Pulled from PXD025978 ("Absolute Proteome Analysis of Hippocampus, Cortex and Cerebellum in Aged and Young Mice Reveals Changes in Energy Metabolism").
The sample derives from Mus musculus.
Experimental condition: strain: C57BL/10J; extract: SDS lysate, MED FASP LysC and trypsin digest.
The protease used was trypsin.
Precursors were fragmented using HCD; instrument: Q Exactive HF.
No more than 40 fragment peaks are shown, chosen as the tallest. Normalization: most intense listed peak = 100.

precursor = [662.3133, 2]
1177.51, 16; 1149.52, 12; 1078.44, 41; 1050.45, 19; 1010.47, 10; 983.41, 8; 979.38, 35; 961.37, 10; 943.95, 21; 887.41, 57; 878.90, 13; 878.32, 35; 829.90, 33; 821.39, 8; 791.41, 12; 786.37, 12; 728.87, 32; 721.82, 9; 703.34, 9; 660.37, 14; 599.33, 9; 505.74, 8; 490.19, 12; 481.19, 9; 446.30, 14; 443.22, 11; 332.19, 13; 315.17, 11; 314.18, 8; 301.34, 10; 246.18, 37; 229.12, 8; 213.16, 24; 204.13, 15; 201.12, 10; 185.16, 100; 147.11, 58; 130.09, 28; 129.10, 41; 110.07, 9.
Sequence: WDRCMADTVVK
Reliability: good, 90%
Mods: none
Calculated monoisotopic mass: 1322.6111 Da
Share of listed intensity explained: 40%
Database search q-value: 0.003
Protein match: MICOS complex subunit Mic10 (Micos10, Q7TNS2)
Species: Mus musculus
Precursor neutral mass: 1322.612 Da
Order taken from the database: W1-D7
Annotation: 147.11 -> y(1), 1078.44 -> b(9), 129.10 -> y(1)-H2O, 246.18 -> y(2), 979.38 -> b(8), 130.09 -> y(1)-NH3, 1050.45 -> a(9), 1177.51 -> b(10), 446.30 -> y(4), 490.19 -> b(8)^2, 1149.52 -> a(10), 961.37 -> b(8)-H2O, 481.19 -> b(8)-H2O^2